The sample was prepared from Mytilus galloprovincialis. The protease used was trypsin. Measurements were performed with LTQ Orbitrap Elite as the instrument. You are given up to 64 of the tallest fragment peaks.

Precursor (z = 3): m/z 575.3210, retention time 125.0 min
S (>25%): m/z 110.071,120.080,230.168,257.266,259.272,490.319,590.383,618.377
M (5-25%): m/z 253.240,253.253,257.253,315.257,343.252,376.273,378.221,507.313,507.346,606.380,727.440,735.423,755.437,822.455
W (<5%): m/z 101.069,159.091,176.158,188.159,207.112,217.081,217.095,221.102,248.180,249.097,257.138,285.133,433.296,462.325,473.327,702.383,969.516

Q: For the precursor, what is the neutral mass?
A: 1722.941 Da, from (m/z − 1.00728) × 3.

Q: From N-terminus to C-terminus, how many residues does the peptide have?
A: 10 residues in total.

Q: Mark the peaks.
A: 101.069 is Q immonium; 110.071 is H immonium; 120.080 is F immonium; 217.081 is internal SE; 230.168 is cleaved tag; 257.138 is internal HF-CO; 285.133 is internal HF; 315.257 is a_1; 343.252 is b_1; 376.273 is y_1; 378.221 is b_4²⁺; 462.325 is a_2; 490.319 is b_2; 507.313 is y_2; 590.383 is a_3; 606.380 is y_3; 618.377 is b_3; 727.440 is a_4; 735.423 is y_4; 755.437 is b_4; 822.455 is y_5; 969.516 is y_6

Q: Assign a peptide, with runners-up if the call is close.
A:
1. [TMT6plex]-LFQHFSEVMK[TMT6plex] (prob. 99%)

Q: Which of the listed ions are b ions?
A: b1, b2, b3 and b4.

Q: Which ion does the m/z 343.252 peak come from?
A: The ion b_1 gives the peak at m/z 343.252; it corresponds to the first residue (L), charge 1+.

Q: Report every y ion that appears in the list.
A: y1, y2, y3, y4, y5 and y6.